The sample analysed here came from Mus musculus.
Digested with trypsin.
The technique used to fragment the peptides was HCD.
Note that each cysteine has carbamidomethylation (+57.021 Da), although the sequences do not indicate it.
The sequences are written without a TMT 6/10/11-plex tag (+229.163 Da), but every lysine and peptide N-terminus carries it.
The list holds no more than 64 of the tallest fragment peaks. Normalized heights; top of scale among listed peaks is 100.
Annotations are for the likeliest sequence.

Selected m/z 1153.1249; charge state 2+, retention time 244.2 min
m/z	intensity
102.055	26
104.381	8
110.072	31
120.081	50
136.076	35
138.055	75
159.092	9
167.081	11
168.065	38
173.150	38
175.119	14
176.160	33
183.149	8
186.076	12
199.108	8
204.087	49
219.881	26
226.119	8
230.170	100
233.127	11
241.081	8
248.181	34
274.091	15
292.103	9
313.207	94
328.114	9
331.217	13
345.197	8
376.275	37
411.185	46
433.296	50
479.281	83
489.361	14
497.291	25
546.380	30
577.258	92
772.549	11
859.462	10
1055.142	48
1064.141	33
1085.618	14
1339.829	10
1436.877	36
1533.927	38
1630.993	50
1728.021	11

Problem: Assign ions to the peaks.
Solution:
  376.275 y1 +K
  433.296 y2 +G
  546.380 y3 +L
  772.549 y5 +II
  1339.829 y10
  1436.877 y11 +P
  1533.927 y12 +P
  1630.993 y13 +P
  411.185 b1 +T(ph)
  577.258 b3-H3PO4
  102.055 imm E
  230.170 intact tag

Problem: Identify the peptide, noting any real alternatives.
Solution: T(ph)PS(ph)PPPPILEDIILGK
Confidence in the match: 0.99